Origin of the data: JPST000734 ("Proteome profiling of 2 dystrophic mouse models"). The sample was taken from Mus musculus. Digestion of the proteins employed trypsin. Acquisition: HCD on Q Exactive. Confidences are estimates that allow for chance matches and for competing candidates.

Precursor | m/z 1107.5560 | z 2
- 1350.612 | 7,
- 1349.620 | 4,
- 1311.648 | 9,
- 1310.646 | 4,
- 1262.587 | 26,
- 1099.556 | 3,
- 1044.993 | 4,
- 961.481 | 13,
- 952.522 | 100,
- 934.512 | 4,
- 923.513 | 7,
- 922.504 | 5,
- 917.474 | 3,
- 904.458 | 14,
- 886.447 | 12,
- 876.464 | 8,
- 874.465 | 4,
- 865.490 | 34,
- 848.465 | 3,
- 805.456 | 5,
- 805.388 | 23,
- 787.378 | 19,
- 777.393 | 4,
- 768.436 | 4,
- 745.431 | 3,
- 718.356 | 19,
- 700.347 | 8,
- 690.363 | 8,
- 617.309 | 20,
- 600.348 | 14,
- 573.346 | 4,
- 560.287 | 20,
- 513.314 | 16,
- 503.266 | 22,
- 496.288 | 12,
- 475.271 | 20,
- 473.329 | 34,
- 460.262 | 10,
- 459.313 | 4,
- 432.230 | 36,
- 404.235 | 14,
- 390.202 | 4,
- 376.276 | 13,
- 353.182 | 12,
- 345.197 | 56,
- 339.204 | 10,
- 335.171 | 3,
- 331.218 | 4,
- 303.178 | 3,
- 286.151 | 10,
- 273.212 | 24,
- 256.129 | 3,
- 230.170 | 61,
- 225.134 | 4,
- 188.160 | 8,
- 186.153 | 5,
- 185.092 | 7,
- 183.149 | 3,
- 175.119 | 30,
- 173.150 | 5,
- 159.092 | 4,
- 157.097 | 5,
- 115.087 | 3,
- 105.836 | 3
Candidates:
* (tmt)-N(deam)SAGGTSVGWDSPPASPLQR | confident
Molecular formula: C92[13C]4H149N26[15N]O33 | Precursor error: +2.7 ppm | Cleavages seen: 16 of 19 | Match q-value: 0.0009
Assignments:
- 1350.612 | 7 (b12 M+1),
- 1349.620 | 4 (b12),
- 1311.648 | 9 (unassigned),
- 1310.646 | 4 (y12),
- 1262.587 | 26 (b11),
- 1099.556 | 3 (unassigned),
- 1044.993 | 4 (unassigned),
- 961.481 | 13 (b9),
- 952.522 | 100 (y9),
- 934.512 | 4 (y9-H2O),
- 923.513 | 7 (unassigned),
- 922.504 | 5 (unassigned),
- 917.474 | 3 (unassigned),
- 904.458 | 14 (b8),
- 886.447 | 12 (b8-H2O),
- 876.464 | 8 (a8),
- 874.465 | 4 (unassigned),
- 865.490 | 34 (y8),
- 848.465 | 3 (y8-NH3),
- 805.456 | 5 (unassigned),
- 805.388 | 23 (b7),
- 787.378 | 19 (b7-H2O),
- 777.393 | 4 (a7),
- 768.436 | 4 (y7),
- 745.431 | 3 (unassigned),
- 718.356 | 19 (b6),
- 700.347 | 8 (b6-H2O),
- 690.363 | 8 (a6),
- 617.309 | 20 (b5),
- 600.348 | 14 (y5),
- 573.346 | 4 (unassigned),
- 560.287 | 20 (b4),
- 513.314 | 16 (y4),
- 503.266 | 22 (b3),
- 496.288 | 12 (y4-NH3),
- 475.271 | 20 (a3),
- 473.329 | 34 (unassigned),
- 460.262 | 10 (unassigned),
- 459.313 | 4 (unassigned),
- 432.230 | 36 (b2),
- 404.235 | 14 (a2),
- 390.202 | 4 (unassigned),
- 376.276 | 13 (unassigned),
- 353.182 | 12 (internal SPPA),
- 345.197 | 56 (b1),
- 339.204 | 10 (internal PLQ),
- 335.171 | 3 (unassigned),
- 331.218 | 4 (unassigned),
- 303.178 | 3 (y2),
- 286.151 | 10 (y2-NH3),
- 273.212 | 24 (unassigned),
- 256.129 | 3 (internal PAS),
- 230.170 | 61 (whole tag),
- 225.134 | 4 (unassigned),
- 188.160 | 8 (unassigned),
- 186.153 | 5 (unassigned),
- 185.092 | 7 (internal SP),
- 183.149 | 3 (unassigned),
- 175.119 | 30 (y1),
- 173.150 | 5 (unassigned),
- 159.092 | 4 (imm W),
- 157.097 | 5 (internal VG),
- 115.087 | 3 (unassigned),
- 105.836 | 3 (unassigned)